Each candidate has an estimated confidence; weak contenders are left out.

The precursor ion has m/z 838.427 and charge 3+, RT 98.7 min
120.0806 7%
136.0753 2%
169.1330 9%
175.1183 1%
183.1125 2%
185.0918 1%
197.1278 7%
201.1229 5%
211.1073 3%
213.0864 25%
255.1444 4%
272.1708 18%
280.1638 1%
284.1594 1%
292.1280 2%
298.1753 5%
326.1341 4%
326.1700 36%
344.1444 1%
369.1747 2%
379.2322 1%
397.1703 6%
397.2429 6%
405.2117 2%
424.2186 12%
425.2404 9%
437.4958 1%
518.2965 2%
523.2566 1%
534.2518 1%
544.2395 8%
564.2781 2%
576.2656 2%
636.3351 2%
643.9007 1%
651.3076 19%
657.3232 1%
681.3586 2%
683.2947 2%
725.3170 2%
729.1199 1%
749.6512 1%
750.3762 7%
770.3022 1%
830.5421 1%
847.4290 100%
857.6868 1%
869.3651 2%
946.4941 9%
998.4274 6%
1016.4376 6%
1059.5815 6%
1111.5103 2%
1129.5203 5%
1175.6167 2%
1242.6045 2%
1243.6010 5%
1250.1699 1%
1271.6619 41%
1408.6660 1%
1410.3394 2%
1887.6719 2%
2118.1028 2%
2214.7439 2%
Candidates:
1. EVDAFYSGFLIPDLVPVSYEPR 0.99
Elemental formula: C119H173N25O35; Theoretical neutral mass: 2512.2526 Da; Explained intensity: 88%; Backbone bonds with an ion: 14 of 21; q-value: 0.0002; Source protein: NYN domain-containing protein (THSYN_27910, A0A2K8UFL8); Location: 155-176; Taxon: Candidatus Thiodictyon; Neutral mass: 2512.259 Da
Peak annotations: [(120.0806, "Imm-F"), (136.0753, "Imm-Y"), (169.1330, "int(VP-CO)"), (175.1183, "y1"), (185.0918, "int(PD-CO)"), (197.1278, "int(VP)"), (201.1229, "a2"), (211.1073, "b2-H2O"), (213.0864, "int(PD)"), (255.1444, "y2-NH3"), (272.1708, "y2"), (284.1594, "int(PVS)"), (292.1280, "int(SGF)"), (326.1341, "b3-H2O"), (326.1700, "int(IPD)"), (344.1444, "b3"), (397.1703, "b4-H2O"), (405.2117, "int(SGFL)"), (424.2186, "y7(2+)"), (425.2404, "int(PDLV)"), (544.2395, "b5-H2O"), (564.2781, "y4"), (576.2656, "int(PVSYE)"), (636.3351, "y11(2+)"), (651.3076, "y5"), (725.3170, "b6"), (750.3762, "y6"), (847.4290, "y7"), (869.3651, "b8"), (946.4941, "y8"), (998.4274, "b9-H2O"), (1016.4376, "b9"), (1059.5815, "y9"), (1111.5103, "b10-H2O"), (1129.5203, "b10"), (1242.6045, "b11"), (1271.6619, "y11")]

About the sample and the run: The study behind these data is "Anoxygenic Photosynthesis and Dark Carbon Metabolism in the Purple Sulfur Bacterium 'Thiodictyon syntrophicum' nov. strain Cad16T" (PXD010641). Taxonomy: Candidatus Thiodictyon syntrophicum str. Cad16. Experimental condition: strain: Cad16T; genome: GCA_002813775.1; material: cells from in situ dialysis bag culture; medium: autotrophic Pfennig's medium II; setting: Lake Cadagno chemocline, in situ. The peptides come from proteins digested with trypsin. Measured on Q Exactive (HCD).